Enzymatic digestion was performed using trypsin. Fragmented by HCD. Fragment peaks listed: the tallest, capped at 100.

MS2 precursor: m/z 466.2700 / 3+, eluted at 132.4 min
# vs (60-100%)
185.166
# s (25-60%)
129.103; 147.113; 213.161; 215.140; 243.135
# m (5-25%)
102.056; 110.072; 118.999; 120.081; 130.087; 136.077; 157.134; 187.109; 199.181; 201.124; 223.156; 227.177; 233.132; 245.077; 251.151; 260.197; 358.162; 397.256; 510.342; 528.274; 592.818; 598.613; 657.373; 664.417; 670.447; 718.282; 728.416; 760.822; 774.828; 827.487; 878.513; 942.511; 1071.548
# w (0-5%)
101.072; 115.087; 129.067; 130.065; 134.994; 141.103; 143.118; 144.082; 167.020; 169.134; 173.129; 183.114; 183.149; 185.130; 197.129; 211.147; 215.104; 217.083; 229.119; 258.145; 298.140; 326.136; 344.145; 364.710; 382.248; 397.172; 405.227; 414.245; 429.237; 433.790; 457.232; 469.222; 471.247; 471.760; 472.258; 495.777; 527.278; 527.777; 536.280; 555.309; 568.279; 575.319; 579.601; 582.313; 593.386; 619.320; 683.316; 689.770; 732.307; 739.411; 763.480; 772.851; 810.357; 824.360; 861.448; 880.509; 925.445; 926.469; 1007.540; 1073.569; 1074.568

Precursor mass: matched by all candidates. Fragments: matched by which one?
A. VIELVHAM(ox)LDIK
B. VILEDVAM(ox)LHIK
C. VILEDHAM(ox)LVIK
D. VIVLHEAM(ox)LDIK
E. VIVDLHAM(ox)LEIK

Option B, VILEDVAM(ox)LHIK. A count of matched b and y ions gives 6 for A, 15 for B, 11 for C, 4 for D and 5 for E.

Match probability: 0.99
Fragment matches:
102.06: imm. E
110.07: imm. H
129.10: y1-H2O
130.09: y1-NH3
147.11: y1
185.17: a2
187.11: internal-DV-CO
199.18: internal-IL-CO
213.16: b2
215.10: internal-DV
215.14: internal-LE-CO
217.08: internal-ED-CO
223.16: internal-LH-CO
227.18: internal-IL
243.14: internal-LE
245.08: internal-ED
251.15: internal-LH
260.20: y2
326.14: internal-EDV-H2O
344.15: internal-EDV
358.16: internal-LED
364.71: y6++
382.25: y7-CH4SO++
397.26: y3
414.25: y7++
457.23: internal-LEDV
469.22: internal-AM(ox)LH
471.25: internal-ILED
471.76: y8++
510.34: y4
527.28: y9-H2O++
527.78: y9-H2O++ 13C
528.27: y9-H2O++ 13C2
536.28: y9++
592.82: y10++
657.37: y5
664.42: y6-CH4SO
728.42: y6
763.48: y7-CH4SO
827.49: y7
878.51: y8-CH4SO
942.51: y8
1071.55: y9